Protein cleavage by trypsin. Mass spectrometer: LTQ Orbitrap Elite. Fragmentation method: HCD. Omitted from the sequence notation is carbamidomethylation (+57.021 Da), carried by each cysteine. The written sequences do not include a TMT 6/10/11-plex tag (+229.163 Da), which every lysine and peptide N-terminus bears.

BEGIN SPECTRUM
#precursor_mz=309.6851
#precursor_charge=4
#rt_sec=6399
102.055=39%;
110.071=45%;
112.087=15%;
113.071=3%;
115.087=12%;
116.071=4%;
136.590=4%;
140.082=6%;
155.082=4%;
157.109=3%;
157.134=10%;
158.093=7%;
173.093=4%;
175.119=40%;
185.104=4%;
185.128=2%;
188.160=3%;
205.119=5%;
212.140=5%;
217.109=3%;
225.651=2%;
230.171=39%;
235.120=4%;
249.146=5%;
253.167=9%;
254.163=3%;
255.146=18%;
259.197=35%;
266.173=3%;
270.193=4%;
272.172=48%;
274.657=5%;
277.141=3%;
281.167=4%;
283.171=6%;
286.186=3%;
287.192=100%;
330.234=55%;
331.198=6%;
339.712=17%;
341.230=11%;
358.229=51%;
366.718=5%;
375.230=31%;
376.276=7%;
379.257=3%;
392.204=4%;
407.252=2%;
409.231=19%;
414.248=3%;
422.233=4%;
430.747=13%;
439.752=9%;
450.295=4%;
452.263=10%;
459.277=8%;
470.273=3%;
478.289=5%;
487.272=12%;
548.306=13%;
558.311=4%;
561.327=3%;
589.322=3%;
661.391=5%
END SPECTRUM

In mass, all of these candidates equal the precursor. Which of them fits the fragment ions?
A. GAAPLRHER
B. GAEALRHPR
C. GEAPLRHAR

Choice B, GAEALRHPR. Tally of matched b and y ions: 4 for A, 14 for B and 4 for C.

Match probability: 99%
Marked peaks: 287.192 is b1+, 330.234 is a2+, 358.229 is b2+, 272.172 is y2+, 110.071 is H immonium, 175.119 is y1+, 230.171 is cleaved tag, 102.055 is E immonium, 259.197 is a1+, 375.230 is y6++, 409.231 is y3+, 255.146 is y2-NH3+, 339.712 is y5++, 112.087 is R-NH3 immonium, 430.747 is y7-H2O++, 548.306 is y4-NH3+, 487.272 is b3+, 341.230 is int. ALR, 157.134 is int. AL-CO, 439.752 is y7++, 459.277 is a3+, 158.093 is y1-NH3+, 331.198 is y5-NH3++, 283.171 is y4++, 274.657 is y4-NH3++, 366.718 is y6-NH3++, 205.119 is y3++, 478.289 is int. ALRH, 661.391 is y5-NH3+, 136.590 is y2++, 558.311 is b4+, 235.120 is int. HP, 270.193 is int. LR, 392.204 is y3-NH3+, 157.109 is y1-H2O+, 254.163 is y2-H2O+, 470.273 is int. EALR, 414.248 is b6++, 407.252 is int. LRH, 185.128 is int. AL